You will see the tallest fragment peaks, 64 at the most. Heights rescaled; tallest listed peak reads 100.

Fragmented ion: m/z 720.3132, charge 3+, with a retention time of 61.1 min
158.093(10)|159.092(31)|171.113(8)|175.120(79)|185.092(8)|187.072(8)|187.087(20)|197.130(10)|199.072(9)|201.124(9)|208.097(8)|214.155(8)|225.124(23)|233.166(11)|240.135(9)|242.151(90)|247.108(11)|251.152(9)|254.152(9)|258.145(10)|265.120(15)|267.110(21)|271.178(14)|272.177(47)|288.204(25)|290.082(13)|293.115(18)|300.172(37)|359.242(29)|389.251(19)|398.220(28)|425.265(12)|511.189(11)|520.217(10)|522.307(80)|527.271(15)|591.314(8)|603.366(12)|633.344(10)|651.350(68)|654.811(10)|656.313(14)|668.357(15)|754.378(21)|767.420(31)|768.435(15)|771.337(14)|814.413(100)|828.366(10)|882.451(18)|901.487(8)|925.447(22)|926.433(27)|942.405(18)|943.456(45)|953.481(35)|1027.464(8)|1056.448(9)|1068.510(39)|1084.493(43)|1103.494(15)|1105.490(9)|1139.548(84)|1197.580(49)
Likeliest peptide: FLHEEDGNNC(cam)EYEYALR, probability 99%
Chemical formula: C93H131N25O33S; Calculated monoisotopic mass: 2157.9062 Da; Error: +5.4 ppm; Matched intensity: 48%; Cleavages seen: 14 of 16; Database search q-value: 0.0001; Protein: Nitrogen regulatory protein P-II-like protein (nrp_4, A0A2C9CKK6); Organism: Kuenenia stuttgartiensis; Precursor neutral mass: 2157.918 Da; Order not fixed by the main ion series: F1-H3
Ions assigned: y1-NH3 (158.093) | y1 (175.120) | a2 (233.166) | int LH (251.152) | int EY-CO (265.120) | int HE (267.110) | y2-NH3 (271.178) | y2 (288.204) | int C(cam)E (290.082) | int EY (293.115) | y3 (359.242) | b3 (398.220) | b9-NH3²⁺ (520.217) | y4 (522.307) | b4 (527.271) | y5-H2O (633.344) | y5 (651.350) | b5 (656.313) | b6 (771.337) | y6 (814.413) | b7 (828.366) | y7-H2O (925.447) | y7-NH3 (926.433) | b8 (942.405) | y7 (943.456) | b9 (1056.448) | y8 (1103.494)
Probable second peptide in the scan: LWADADVNEHLR/2 at m/z 719.86, with b2 (300.172) | y3 (425.265) | y6 (767.420) | y7 (882.451) | y8 (953.481) | y9 (1068.510) | y10 (1139.548)

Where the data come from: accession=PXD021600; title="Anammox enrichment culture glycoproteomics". The study covers Candidatus Kuenenia stuttgartensis and Candidatus Brocadia sapporoensis. Experimental condition: material: enrichment culture biomass. The digest was prepared with trypsin. Fragment spectra were generated by HCD and measured on Q Exactive.